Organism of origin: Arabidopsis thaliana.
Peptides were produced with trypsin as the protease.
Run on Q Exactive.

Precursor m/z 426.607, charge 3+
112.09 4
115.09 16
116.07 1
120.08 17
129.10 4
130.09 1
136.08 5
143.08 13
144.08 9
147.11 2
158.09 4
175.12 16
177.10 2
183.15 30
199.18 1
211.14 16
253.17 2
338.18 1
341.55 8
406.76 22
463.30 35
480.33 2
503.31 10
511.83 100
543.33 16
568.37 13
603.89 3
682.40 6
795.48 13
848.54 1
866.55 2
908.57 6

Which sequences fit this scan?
{"AALPIIRPTIGR": 0.99}

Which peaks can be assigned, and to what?
112.09 R-NH3 immonium
115.09 a2
143.08 b2
158.09 y1-NH3
175.12 y1
183.15 internal LP-CO
211.14 internal LP
341.55 y9 3+
406.76 y7 2+
463.30 y8 2+
480.33 internal PIIR
503.31 y9-NH3 2+
511.83 y9 2+
543.33 y5
568.37 y10 2+
603.89 y11 2+
682.40 y6-NH3
795.48 y7-NH3
908.57 y8-NH3